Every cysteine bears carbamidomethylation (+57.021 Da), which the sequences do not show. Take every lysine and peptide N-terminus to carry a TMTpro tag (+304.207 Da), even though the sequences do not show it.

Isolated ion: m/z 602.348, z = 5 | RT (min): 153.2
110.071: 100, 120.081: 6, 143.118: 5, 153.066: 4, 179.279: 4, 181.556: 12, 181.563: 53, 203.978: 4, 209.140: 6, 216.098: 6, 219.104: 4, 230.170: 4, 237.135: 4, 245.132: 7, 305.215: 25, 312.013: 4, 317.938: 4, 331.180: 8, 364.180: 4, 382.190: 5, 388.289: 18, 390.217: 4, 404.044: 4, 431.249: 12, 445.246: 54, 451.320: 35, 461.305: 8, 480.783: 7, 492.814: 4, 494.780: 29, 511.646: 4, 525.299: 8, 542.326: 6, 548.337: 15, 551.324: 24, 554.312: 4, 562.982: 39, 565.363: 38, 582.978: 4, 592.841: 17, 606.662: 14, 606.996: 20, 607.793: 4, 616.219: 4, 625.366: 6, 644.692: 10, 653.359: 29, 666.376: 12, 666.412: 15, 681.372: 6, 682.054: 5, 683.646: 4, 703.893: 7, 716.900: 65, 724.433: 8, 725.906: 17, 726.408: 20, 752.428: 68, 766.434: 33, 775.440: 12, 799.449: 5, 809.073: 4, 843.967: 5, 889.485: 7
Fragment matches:
451.320,y1
565.363,y2
666.412,y3
525.299,b2
653.359,b3
752.428,b4
889.485,b5
445.246,b5^2+
494.780,b6^2+
551.324,b7^2+
725.906,b10^2+
775.440,b11^2+
843.967,b12^2+
562.982,b12^3+
606.662,b13^3+
682.054,b15^3+
548.337,y2-NH3
592.841,b8-H2O^2+
666.376,b9-H2O^2+
716.900,b10-H2O^2+
766.434,b11-H2O^2+
625.366,a3
724.433,a4
209.140,int. VH-CO
216.098,int. TN
237.135,int. VH
245.132,int. ML
382.190,int. HML
110.071,imm H
120.081,imm F
305.215,intact tag
606.996,b13^3+ M+1
726.408,b10^2+ M+1
Sequence: GYQVHVLTFTVHMLLQGLTNK
Est. probability: 99%
Could also be: none in contention
PTMs: only the fixed ones
Calculated mass: 3006.6974 Da
Matched intensity: 77%
Backbone bonds with an ion: 14 of 20
From protein: Small subunit processome component 20 homolog (UTP20, O75691)
Residues: 1895-1915
Observed mass: 3006.704 Da
Order not fixed by the main ion series: G1-Y2, T8-T10, Q16-L18

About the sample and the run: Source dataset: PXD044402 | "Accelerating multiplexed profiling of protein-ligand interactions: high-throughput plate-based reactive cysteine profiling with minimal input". The sample comes from Homo sapiens. HEK293T lysate (10–20 µg) treated with compounds (50 µM, 1 h), DBIA probe labelling, SP3 one-pot digestion (Lys-C/trypsin), TMT 18-plex labelling, streptavidin enrichment of probe-labelled cysteine peptides, fractionation, Orbitrap Eclipse LC-MS/MS. Conditions of this sample: strain: HEK293T; material: cell lysate; extract: DBIA-labelled cysteine peptides, streptavidin enrichment. Digest: trypsin. Measured on Orbitrap Eclipse (HCD).